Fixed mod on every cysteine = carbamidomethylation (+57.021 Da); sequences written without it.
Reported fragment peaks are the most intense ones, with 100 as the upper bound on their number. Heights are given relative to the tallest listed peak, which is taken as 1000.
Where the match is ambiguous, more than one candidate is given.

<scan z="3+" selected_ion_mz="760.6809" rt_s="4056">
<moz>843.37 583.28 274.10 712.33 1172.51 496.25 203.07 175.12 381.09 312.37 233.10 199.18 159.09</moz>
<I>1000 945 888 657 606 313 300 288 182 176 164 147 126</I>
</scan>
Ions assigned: 175.12 y1, 496.25 y4, 583.28 y5, 712.33 y6, 843.37 y7, 203.07 b2, 274.10 b3, 233.10 internal TM
Interpretation: SDAILDFNTMSEIMESGYTR - very likely, 90%
PTMs: none
Calculated mass: 2279.0086 Da
Precursor error: +5.4 ppm
Intensity explained: 79%
Bonds covered: 7 of 19
Protein: Metal transporter CNNM4 (Cnnm4, Q69ZF7)
Organism: Mus musculus
Precursor neutral mass: 2279.021 Da
Residues whose order the peaks leave open: S1-D2, I4-I13, G17-T19

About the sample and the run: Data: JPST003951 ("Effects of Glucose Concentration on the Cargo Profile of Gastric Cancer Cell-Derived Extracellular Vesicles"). Species: Mus musculus. Sample conditions: strain: GAN-KP gastric cancer cells; material: extracellular vesicles from conditioned medium. Protease for the digest: trypsin. Note that the instrument was Q Exactive.